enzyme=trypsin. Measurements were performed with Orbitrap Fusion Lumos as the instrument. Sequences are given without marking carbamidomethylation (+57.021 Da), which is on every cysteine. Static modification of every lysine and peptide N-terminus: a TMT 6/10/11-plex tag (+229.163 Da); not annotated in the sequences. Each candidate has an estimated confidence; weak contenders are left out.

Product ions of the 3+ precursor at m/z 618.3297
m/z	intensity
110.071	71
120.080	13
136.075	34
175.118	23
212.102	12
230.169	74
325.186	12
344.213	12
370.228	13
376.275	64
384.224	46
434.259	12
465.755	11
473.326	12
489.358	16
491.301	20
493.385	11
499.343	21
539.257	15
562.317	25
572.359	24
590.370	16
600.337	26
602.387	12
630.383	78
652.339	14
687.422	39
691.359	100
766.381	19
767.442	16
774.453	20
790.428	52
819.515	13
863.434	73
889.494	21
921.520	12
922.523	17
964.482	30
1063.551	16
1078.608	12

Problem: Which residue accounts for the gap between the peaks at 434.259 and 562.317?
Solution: Measured gap 128.058 versus residue mass 128.059: a match to glutamine (Q).

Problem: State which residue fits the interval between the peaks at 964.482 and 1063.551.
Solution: The gap is 99.069, which matches valine (V), residue mass 99.068.

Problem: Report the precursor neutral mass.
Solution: The m/z less the proton mass (1.00728), all multiplied by 3, is 1851.967 Da.

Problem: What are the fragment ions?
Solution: 691.359 is b4, 230.169 is tag ion, 863.434 is y7, 790.428 is b5, 136.075 is imm Y, 964.482 is y8, 562.317 is b3, 175.118 is y1, 889.494 is b6, 766.381 is y6, 1063.551 is y9, 539.257 is y4, 652.339 is y5, 120.080 is imm F, 325.186 is internal PNI, 434.259 is b2

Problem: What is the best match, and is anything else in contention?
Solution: GFQEVVTPNIYNSR, very strong

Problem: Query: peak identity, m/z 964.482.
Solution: The ion at m/z 964.482 is y8, corresponding to the last 8 residues (TPNIYNSR), charge 1+.

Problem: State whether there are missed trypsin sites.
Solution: None.